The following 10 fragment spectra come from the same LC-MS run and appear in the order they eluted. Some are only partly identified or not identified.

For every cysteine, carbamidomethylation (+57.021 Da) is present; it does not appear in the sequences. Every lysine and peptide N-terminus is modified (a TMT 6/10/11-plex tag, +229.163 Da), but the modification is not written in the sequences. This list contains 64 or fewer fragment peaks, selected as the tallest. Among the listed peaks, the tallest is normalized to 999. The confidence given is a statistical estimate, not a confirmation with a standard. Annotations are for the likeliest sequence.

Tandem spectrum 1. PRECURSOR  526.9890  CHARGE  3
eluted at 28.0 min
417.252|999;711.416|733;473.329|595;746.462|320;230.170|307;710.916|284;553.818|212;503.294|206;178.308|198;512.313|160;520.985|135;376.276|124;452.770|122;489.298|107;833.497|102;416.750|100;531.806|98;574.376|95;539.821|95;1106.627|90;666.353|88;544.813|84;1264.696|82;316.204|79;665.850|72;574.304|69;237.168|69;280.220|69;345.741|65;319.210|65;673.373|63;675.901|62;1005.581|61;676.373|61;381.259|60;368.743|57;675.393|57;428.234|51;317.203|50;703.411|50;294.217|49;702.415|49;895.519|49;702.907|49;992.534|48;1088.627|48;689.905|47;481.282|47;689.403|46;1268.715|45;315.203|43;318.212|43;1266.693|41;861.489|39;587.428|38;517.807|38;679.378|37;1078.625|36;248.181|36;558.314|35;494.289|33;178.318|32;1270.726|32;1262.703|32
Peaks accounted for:
| m/z | ion |
|---|---|
| 417.252 | b3(2+) |
| 473.329 | y2 |
| 746.462 | y5 |
| 230.170 | intact tag |
| 553.818 | b6(2+) |
| 503.294 | b5(2+) |
| 520.985 | precursor-H2O(3+) |
| 376.276 | y1 |
| 452.770 | b4(2+) |
| 833.497 | b3 |
| 574.376 | y3 |
| 1106.627 | b6 |
| 544.813 | b6-H2O(2+) |
| 237.168 | y2(2+) |
| 1005.581 | b5 |
| 294.217 | b1(2+) |
| 992.534 | y7 |
| 1088.627 | b6-H2O |
| 861.489 | y6 |
| 587.428 | b1 |
| 494.289 | b5-H2O(2+) |
Possible sequences:
1. KMDATTPK, confident
Backbone bonds with an ion: 7 of 7

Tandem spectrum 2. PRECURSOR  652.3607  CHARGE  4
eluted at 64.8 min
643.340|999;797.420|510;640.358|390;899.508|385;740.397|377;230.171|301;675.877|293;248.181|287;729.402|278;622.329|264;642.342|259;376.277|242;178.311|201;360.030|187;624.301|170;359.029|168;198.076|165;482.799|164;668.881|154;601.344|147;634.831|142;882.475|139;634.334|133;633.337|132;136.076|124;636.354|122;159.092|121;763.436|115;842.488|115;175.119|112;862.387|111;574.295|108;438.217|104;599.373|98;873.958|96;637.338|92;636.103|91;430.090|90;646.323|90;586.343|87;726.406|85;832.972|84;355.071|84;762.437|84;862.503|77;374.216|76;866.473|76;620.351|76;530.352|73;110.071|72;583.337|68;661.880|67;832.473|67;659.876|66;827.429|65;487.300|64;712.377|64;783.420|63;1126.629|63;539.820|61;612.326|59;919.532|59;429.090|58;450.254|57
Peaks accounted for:
| m/z | ion |
|---|---|
| 797.420 | b11(2+) |
| 640.358 | b8(2+) |
| 899.508 | y8 |
| 740.397 | b10(2+) |
| 230.171 | intact tag |
| 675.877 | b9(2+) |
| 729.402 | y6 |
| 482.799 | b4(2+) |
| 601.344 | y5 |
| 882.475 | b13(2+) |
| 136.076 | immonium Y |
| 842.488 | y7 |
| 175.119 | y1 |
| 873.958 | b13-NH3(2+) |
| 374.216 | y3 |
| 583.337 | b7(2+) |
| 487.300 | y4 |
| 712.377 | y6-NH3 |
| 1126.629 | y10 |
| 539.820 | b6(2+) |
| 450.254 | y8(2+) |
Possible sequences:
1. YKVDGGSNAENLGLQNIQAR isolated at M+1, confident
Backbone bonds with an ion: 14 of 19
Species: Arabidopsis thaliana

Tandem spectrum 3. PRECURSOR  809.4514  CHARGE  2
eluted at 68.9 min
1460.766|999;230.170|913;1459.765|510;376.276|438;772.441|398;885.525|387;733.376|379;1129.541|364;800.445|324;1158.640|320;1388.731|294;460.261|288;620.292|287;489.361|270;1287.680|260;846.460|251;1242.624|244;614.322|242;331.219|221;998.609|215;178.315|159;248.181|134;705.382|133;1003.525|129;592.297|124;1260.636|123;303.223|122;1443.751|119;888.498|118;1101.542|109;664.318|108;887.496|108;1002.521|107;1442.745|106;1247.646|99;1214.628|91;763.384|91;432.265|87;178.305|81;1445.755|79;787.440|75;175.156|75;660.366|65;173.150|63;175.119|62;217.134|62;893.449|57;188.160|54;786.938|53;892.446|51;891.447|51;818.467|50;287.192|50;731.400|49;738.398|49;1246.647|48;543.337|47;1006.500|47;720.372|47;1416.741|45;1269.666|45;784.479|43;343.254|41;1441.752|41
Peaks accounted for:
| m/z | ion |
|---|---|
| 230.170 | intact tag |
| 376.276 | y1 |
| 772.441 | y5 |
| 885.525 | y6 |
| 733.376 | b4 |
| 1129.541 | b8 |
| 800.445 | precursor-H2O(2+) |
| 1158.640 | y8 |
| 460.261 | b2 |
| 620.292 | b3 |
| 489.361 | y2 |
| 1287.680 | y9 |
| 846.460 | b5 |
| 1242.624 | b9 |
| 331.219 | b1 |
| 998.609 | y7 |
| 705.382 | a4 |
| 592.297 | a3 |
| 303.223 | a1 |
| 1101.542 | a8 |
| 1214.628 | a9 |
| 432.265 | a2 |
| 818.467 | a5 |
| 1269.666 | y9-H2O |
Possible sequences:
1. TECLID[Dehydrated]GELK, leaning
2. TECLIDGE[Dehydrated]LK, doubtful
The fragments leave the site open.

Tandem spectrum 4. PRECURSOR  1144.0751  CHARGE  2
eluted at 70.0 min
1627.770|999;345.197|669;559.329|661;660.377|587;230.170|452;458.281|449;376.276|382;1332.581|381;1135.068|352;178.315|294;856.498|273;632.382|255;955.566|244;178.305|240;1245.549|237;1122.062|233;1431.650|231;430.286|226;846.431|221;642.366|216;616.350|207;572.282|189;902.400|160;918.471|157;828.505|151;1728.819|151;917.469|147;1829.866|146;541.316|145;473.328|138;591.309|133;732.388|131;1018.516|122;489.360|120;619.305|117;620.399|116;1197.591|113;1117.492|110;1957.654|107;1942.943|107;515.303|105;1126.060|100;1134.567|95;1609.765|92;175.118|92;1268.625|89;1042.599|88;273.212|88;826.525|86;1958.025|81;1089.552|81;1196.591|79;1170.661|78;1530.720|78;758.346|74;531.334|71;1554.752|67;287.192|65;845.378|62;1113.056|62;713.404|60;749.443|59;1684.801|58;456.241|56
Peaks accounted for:
| m/z | ion |
|---|---|
| 1627.770 | y16 |
| 345.197 | b1 |
| 559.329 | b3 |
| 660.377 | b4 |
| 230.170 | intact tag |
| 458.281 | b2 |
| 1332.581 | y13 |
| 1135.068 | precursor-H2O(2+) |
| 856.498 | b6 |
| 632.382 | a4 |
| 955.566 | b7 |
| 1245.549 | y12 |
| 1431.650 | y14 |
| 430.286 | a2 |
| 642.366 | b4-H2O |
| 572.282 | y4 |
| 902.400 | y8 |
| 828.505 | a6 |
| 1728.819 | y17 |
| 1829.866 | y18 |
| 541.316 | b3-H2O |
| 1117.492 | y10 |
| 1942.943 | y19 |
| 1609.765 | y16-H2O |
| 175.118 | y1 |
| 1042.599 | b8 |
| 1170.661 | b10 |
| 1530.720 | y15 |
| 758.346 | y6 |
| 531.334 | a3 |
| 845.378 | y7 |
Possible sequences:
1. DLTTPVVSGASQGSGEYFSR, confident
Backbone bonds with an ion: 14 of 19

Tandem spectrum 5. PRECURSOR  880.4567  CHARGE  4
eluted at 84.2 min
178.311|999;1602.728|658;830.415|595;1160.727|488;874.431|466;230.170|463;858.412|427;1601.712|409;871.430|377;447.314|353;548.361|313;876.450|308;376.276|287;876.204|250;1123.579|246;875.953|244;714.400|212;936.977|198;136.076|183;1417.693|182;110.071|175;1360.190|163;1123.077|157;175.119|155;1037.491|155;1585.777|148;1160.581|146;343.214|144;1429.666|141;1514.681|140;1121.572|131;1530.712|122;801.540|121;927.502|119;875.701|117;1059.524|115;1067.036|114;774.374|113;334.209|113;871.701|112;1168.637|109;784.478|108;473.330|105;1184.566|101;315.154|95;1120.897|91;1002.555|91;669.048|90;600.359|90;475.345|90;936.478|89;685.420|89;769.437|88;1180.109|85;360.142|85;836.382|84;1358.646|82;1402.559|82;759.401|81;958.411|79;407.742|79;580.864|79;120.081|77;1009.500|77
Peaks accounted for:
| m/z | ion |
|---|---|
| 874.431 | b6 |
| 230.170 | intact tag |
| 447.314 | y2 |
| 548.361 | y3 |
| 876.450 | precursor-NH3(4+) 13C2 |
| 376.276 | y1 |
| 876.204 | precursor-NH3(4+) 13C |
| 1123.579 | b16(2+) 13C |
| 875.953 | precursor-NH3(4+) |
| 936.977 | b13(2+) 13C |
| 136.076 | immonium Y |
| 110.071 | immonium H |
| 1123.077 | b16(2+) |
| 1037.491 | b7 |
| 1160.581 | y9 |
| 343.214 | y4(2+) |
| 1514.681 | b12 |
| 875.701 | precursor-H2O(4+) |
| 1059.524 | y8 |
| 334.209 | y4-H2O(2+) |
| 1184.566 | b8 |
| 1002.555 | y14(2+) |
| 936.478 | b13(2+) |
| 685.420 | y4 |
| 759.401 | b5 |
| 120.081 | immonium F |
| 1009.500 | a7 |
Possible sequences:
1. GVNCVDYFTGGDKPYLITGSDDHTAK isolated at M+1, confident
Backbone bonds with an ion: 13 of 25

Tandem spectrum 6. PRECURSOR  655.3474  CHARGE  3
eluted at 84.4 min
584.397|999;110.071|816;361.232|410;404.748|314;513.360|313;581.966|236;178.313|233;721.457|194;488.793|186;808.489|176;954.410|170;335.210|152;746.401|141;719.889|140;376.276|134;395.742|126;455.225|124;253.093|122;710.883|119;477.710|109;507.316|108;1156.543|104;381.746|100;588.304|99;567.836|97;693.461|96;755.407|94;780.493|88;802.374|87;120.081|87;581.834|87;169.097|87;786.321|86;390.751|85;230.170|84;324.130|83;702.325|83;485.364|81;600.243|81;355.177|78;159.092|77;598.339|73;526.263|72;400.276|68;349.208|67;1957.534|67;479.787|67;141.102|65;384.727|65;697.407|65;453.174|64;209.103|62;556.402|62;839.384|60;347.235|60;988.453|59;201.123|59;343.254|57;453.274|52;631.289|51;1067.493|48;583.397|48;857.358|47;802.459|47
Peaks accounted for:
| m/z | ion |
|---|---|
| 584.397 | b4 |
| 110.071 | immonium H |
| 361.232 | b5(2+) |
| 404.748 | b6(2+) |
| 513.360 | b3 |
| 721.457 | b5 |
| 488.793 | b8(2+) |
| 808.489 | b6 |
| 746.401 | b12-H2O(2+) |
| 719.889 | b11(2+) |
| 395.742 | b6-H2O(2+) |
| 455.225 | y4 |
| 253.093 | internal-HD |
| 710.883 | b11-H2O(2+) |
| 1156.543 | y10 |
| 693.461 | a5 |
| 755.407 | b12(2+) |
| 780.493 | a6 |
| 802.374 | y7 |
| 120.081 | immonium F |
| 581.834 | b9(2+) |
| 169.097 | internal-PA |
| 230.170 | intact tag |
| 324.130 | internal-AHD |
| 702.325 | internal-PAWFEA |
| 485.364 | a3 |
| 355.177 | internal-PAW |
| 159.092 | immonium W |
| 526.263 | y5 |
| 400.276 | b2 |
| 479.787 | b8-H2O(2+) |
| 141.102 | internal-PA-CO |
| 453.174 | internal-EAHD |
| 209.103 | internal-AH |
| 556.402 | a4 |
| 988.453 | y8 |
| 343.254 | b1 |
| 453.274 | b7(2+) |
| 631.289 | internal-PAWFE |
Possible sequences:
1. IGIAHSPAWFEAHDLA, confident
Backbone bonds with an ion: 11 of 15

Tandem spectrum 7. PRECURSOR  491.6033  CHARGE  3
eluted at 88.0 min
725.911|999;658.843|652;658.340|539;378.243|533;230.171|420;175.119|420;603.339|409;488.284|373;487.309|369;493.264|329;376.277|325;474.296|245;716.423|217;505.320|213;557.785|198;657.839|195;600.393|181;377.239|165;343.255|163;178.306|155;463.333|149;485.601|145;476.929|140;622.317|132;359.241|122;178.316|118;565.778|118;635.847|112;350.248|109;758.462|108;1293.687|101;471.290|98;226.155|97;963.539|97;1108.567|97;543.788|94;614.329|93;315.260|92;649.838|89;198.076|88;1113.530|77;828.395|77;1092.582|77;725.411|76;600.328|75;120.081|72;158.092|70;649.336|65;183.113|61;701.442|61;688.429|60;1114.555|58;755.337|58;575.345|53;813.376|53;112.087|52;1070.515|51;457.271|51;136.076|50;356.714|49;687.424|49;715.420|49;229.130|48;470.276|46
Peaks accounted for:
| m/z | ion |
|---|---|
| 230.171 | intact tag |
| 175.119 | y1 |
| 488.284 | y4 |
| 487.309 | b3 |
| 600.393 | b4 |
| 343.255 | b1 |
| 485.601 | precursor-H2O(3+) |
| 359.241 | y3 |
| 565.778 | y10(2+) |
| 315.260 | a1 |
| 1113.530 | y10-NH3 |
| 120.081 | immonium F |
| 158.092 | y1-NH3 |
| 701.442 | b5 |
| 1114.555 | b8 |
| 755.337 | y6-NH3 |
| 112.087 | immonium R-NH3 |
| 229.130 | y2-NH3 |
| 470.276 | y4-H2O |
Possible sequences:
1. ISGLTFDELAR with a sodium ion in place of a proton (+21.982 Da); the site is not settled, fairly confident

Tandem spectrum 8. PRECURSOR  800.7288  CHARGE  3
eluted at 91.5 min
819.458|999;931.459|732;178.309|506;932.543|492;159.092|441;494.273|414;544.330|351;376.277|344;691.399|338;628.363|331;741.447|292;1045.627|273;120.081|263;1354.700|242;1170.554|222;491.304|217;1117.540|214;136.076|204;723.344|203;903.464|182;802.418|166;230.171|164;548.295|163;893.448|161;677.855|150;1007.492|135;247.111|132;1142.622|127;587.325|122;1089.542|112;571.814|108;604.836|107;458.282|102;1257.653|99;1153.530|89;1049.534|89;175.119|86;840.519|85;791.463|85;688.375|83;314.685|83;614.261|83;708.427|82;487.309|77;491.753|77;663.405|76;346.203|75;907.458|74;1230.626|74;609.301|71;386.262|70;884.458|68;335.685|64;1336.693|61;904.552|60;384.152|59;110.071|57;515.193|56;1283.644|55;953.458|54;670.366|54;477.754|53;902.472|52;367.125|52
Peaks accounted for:
| m/z | ion |
|---|---|
| 931.459 | b6 |
| 159.092 | immonium W |
| 494.273 | y4 |
| 1170.554 | y10 |
| 1117.540 | b7 |
| 136.076 | immonium Y |
| 723.344 | y6 |
| 903.464 | a6 |
| 802.418 | b5 |
| 230.171 | intact tag |
| 893.448 | y8 |
| 1007.492 | y9 |
| 587.325 | b3 |
| 1089.542 | a7 |
| 458.282 | b2 |
| 1153.530 | y10-NH3 |
| 175.119 | y1 |
| 688.375 | b4 |
| 1230.626 | b8 |
| 609.301 | y5 |
| 1283.644 | y11 |
| 670.366 | b4-H2O |
Possible sequences:
1. IDETNEWIYNGINN[Deamidated]GVYR, confident
Backbone bonds with an ion: 13 of 17

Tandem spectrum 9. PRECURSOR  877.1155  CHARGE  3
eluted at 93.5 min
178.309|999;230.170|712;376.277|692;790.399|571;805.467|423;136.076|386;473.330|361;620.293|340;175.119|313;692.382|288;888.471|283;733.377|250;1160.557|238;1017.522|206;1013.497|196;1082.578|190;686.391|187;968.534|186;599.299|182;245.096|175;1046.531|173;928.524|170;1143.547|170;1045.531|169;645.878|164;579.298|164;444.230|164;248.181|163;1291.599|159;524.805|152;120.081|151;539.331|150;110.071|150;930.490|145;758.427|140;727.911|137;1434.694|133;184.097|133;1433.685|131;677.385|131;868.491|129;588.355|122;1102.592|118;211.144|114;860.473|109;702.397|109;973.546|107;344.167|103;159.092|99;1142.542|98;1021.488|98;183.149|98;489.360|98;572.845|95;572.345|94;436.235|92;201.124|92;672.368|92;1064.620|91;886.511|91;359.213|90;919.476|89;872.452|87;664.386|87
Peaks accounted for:
| m/z | ion |
|---|---|
| 230.170 | intact tag |
| 175.119 | y1 |
| 1017.522 | y9 |
| 1013.497 | b16(2+) |
| 599.299 | b8(2+) |
| 110.071 | immonium H |
| 930.490 | y8 |
Possible sequences:
1. HMDNLTQQMGLLSPETLDLSR isolated at M+1, tentative

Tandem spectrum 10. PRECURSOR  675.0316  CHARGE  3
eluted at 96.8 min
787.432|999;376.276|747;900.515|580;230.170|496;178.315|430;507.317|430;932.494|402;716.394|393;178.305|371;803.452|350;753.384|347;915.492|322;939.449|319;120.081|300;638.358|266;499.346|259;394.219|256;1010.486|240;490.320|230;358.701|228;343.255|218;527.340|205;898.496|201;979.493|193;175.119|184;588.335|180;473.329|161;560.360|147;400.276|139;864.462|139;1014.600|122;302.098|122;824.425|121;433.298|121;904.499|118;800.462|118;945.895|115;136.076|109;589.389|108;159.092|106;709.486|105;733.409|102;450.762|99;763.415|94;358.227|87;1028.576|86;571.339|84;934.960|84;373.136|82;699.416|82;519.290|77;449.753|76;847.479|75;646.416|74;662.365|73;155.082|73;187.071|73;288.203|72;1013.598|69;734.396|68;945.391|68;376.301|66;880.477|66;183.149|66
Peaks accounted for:
| m/z | ion |
|---|---|
| 787.432 | b5 |
| 376.276 | y1 |
| 900.515 | b6 |
| 230.170 | intact tag |
| 507.317 | y2 |
| 716.394 | b4 |
| 753.384 | y4 |
| 939.449 | y6 |
| 638.358 | y3 |
| 1010.486 | y7 |
| 588.335 | b3 |
| 302.098 | internal-N[Deamidated]AD |
| 824.425 | y5 |
| 159.092 | immonium W |
| 373.136 | internal-AN[Deamidated]AD |
| 1013.598 | b7 |
Possible sequences:
1. WTAQALLAN[Deamidated]ADMMK, fairly confident
Backbone bonds with an ion: 11 of 13

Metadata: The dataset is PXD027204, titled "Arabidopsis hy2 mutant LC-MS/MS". This one is from Arabidopsis thaliana. Seedlings lysed in urea/SDS buffer, FASP digestion, TMT6 labelling, offline pre-fractionation on Ultimate 3000, nano-LC-MS/MS on Orbitrap Fusion Lumos with EASY-nLC; Proteome Discoverer 2.1 and Scaffold Q+. Digestion protease: trypsin. The fragmentation method was HCD, and the measurements were made on Orbitrap Fusion Lumos.